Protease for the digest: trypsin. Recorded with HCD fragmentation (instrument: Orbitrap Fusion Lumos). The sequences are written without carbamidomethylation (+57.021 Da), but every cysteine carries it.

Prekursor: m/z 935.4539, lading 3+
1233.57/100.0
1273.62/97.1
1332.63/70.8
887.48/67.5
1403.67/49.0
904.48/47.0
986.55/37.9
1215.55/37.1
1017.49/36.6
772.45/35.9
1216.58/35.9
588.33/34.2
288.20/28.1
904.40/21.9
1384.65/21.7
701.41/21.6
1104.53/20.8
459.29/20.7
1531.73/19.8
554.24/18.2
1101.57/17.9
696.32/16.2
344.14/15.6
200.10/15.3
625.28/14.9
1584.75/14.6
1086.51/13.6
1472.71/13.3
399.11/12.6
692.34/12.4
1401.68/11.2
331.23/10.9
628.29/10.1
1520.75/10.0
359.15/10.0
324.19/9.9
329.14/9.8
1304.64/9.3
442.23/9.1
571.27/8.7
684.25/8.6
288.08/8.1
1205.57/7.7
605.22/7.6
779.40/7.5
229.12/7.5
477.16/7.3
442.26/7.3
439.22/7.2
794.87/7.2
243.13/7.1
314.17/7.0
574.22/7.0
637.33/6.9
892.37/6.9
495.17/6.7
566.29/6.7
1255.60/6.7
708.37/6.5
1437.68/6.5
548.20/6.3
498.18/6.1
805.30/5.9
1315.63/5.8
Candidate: [Gln->pyro-Glu]-QVIDDAAAHLSEVAQGDDVDAIEQAIK (very strong)
Modifications: cyclisation to pyroglutamate on the N-terminus; Elemental formula: C119H190N32O46; Calculated monoisotopic mass: 2803.3512 Da; Precursor error: -4.0 ppm; Explained intensity: 76%; Bonds covered: 20 of 26; Measured neutral mass: 2803.340 Da; Stretches of unproven order: Q1-I3, A8-L10, A25-K27
Ion assignments:
331.23	y3
459.29	y4
588.33	y5
701.41	y6
772.45	y7
887.48	y8
986.55	y9
1101.57	y10
1273.62	y12
1401.68	y13
1472.71	y14
324.19	b3
439.22	b4
554.24	b5
625.28	b6
696.32	b7
1017.49	b10
1104.53	b11
1233.57	b12
1332.63	b13
1403.67	b14
1531.73	b15
794.87	b16++
442.26	y4-NH3
1255.60	y12-H2O
1384.65	y13-NH3
692.34	y13-H2O++
1086.51	b11-H2O
1215.55	b12-H2O
1205.57	a12
1304.64	a13
200.10	int. AQ
229.12	int. ID
243.13	int. IE
288.08	int. GDD
314.17	int. AIE
329.14	int. EQA
344.14	int. IDD
442.23	int. AIEQ